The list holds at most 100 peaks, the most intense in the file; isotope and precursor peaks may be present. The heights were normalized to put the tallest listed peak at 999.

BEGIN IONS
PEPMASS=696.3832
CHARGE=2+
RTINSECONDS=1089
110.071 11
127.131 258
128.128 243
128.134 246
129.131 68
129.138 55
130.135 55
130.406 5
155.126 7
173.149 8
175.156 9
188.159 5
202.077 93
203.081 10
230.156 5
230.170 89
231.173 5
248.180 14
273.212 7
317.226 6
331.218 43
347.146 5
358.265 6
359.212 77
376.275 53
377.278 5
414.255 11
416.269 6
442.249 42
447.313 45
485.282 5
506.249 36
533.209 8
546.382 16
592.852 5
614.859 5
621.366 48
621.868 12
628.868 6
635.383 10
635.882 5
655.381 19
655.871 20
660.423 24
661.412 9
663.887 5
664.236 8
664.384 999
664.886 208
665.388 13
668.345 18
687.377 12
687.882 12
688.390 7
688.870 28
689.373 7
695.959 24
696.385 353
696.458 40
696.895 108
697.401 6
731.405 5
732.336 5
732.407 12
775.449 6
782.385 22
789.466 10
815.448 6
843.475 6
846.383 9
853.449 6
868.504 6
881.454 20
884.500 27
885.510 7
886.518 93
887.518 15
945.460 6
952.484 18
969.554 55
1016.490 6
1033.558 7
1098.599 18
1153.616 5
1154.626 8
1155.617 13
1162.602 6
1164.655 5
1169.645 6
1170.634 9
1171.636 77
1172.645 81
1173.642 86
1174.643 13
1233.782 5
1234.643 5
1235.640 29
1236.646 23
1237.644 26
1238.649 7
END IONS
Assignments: y1 +K(+229.16) at 376.275, y2 +A at 447.313, y3 +V at 546.382, y4 +N at 660.423, y5 +E at 789.466, y6 +P at 886.518, y7 +M(+15.99) at 1033.558, b1 +(+229.16)-E at 359.212, b2 +M(+15.99) at 506.249, b4 +PE at 732.336, b5 +N at 846.383, b6 +V at 945.460, b7 +A at 1016.490, y1-H2O at 358.265, y6-H2O at 868.504, y7-CH4SO at 969.554, b2-CH4SO at 442.249, b4-CH4SO at 668.345, b5-CH4SO at 782.385, b6-CH4SO at 881.454, a1 at 331.218, p-CH4SO++ at 664.384, p-H2O++ at 687.377, p++ at 696.385, tag ion at 230.170, tag reporter at 127.131, tag reporter at 128.128, tag reporter at 128.134, tag reporter at 129.131, tag reporter at 129.138, tag reporter at 130.135, tag ion isotope at 231.173, y1 isotope at 377.278, p-CH4SO++ isotope at 664.886, p-CH4SO++ 2nd isotope at 665.388, p-H2O++ isotope at 687.882, y6 isotope at 887.518
Top candidate: (+229.16)-EM(+15.99)PENVAK(+229.16) [99%]
Calculated monoisotopic mass: 1390.7532 Da; Precursor mass error: -1.0 ppm; Share of listed intensity explained: 75%; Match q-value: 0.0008; Source protein: S9 family peptidase (EU348_11230, A0A411DMX8); Location: 643-650; Order not shown by the fragments: none

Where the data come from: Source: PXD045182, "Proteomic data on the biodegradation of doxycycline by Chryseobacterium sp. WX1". Biological source: Chryseobacterium sp. P567. Conditions of this sample: strain: WX1; material: cells; time: 24 h; medium: doxycycline degradation medium. Enzyme: trypsin. The instrument was Orbitrap Exploris 480, and the fragmentation method was HCD.